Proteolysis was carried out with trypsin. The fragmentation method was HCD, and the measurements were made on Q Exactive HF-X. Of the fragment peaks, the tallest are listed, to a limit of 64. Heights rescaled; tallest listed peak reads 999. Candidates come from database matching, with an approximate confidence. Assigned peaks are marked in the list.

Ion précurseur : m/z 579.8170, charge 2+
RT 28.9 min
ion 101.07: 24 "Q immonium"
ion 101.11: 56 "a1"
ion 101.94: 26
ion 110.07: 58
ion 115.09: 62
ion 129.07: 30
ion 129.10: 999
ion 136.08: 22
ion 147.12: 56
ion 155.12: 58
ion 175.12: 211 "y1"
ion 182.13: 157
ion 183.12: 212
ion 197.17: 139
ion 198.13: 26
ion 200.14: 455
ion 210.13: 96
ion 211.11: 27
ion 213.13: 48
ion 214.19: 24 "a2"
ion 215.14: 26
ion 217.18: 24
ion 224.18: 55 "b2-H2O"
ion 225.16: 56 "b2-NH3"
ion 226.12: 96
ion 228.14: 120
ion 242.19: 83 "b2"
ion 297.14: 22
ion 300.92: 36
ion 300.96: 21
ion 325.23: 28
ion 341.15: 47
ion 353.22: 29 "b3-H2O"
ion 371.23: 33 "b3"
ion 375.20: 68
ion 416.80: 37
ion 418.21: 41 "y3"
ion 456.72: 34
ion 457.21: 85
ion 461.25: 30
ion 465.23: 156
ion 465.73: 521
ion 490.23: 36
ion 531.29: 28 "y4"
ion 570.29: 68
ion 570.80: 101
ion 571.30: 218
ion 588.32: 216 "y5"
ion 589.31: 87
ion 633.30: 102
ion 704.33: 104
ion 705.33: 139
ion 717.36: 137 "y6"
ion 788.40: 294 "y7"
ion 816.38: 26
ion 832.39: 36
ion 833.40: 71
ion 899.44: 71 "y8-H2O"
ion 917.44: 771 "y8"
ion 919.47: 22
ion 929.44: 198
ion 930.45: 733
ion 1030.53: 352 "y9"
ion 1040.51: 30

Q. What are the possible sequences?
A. KIEAEGLQDR - confident, 99%

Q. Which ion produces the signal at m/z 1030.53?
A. The ion y9 accounts for m/z 1030.53: the last 9 residues (IEAEGLQDR), charge 1+.

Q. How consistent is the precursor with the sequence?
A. Taking 579.8093 as the calculated m/z, the error equals +13.3 ppm.

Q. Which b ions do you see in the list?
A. b2 and b3.

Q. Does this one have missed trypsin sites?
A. 1 left uncut: after K1.